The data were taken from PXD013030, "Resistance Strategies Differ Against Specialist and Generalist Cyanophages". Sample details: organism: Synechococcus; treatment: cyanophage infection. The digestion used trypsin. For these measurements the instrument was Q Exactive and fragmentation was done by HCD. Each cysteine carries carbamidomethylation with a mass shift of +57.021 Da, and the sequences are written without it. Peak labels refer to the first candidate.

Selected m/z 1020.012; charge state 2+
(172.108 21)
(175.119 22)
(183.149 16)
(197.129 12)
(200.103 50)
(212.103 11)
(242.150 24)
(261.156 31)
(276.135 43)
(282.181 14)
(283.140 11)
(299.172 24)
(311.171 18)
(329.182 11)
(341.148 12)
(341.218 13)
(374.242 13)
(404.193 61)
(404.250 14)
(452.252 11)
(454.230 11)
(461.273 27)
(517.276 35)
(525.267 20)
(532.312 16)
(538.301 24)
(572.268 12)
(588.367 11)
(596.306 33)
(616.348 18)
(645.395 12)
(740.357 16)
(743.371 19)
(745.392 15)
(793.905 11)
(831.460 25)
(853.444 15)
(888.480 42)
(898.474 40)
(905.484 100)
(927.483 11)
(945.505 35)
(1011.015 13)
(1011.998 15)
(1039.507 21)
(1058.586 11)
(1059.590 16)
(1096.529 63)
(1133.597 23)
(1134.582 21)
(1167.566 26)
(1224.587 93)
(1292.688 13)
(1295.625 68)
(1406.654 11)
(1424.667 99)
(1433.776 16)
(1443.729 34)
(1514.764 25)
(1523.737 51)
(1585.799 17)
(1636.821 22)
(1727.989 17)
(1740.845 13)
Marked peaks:
  905.484 y8
  1133.597 y10
  1443.729 y12
  1514.764 y13
  1585.799 y14
  898.474 y16²⁺
  341.148 b4
  454.230 b5
  525.267 b6
  596.306 b7
  743.371 b8
  1011.015 precursor-H2O²⁺
  282.181 PIA internal
Top candidate: GGEPIAAFYLDPYSRPASK, 0.90
Modifications: none | Calculated mass: 2038.0160 Da | Intensity explained: 22% | Bond coverage: 8 of 18 | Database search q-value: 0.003 | Neutral mass: 2038.009 Da | Stretches of unproven order: G1-E3, L10-D11, P12-K19
Probably mixed in: FQQLVEAGAGGELSDYSLR (2+, m/z 1020.51): y1 175.119, b2 276.135, b3 404.193, b4 517.276, y4 538.301, b5 616.348, y6 740.357, b6 745.392, y7 853.444, y9 1039.507, y10 1096.529, y11 1167.566, y12 1224.587, y13 1295.625, y14 1424.667, y15 1523.737, y16 1636.821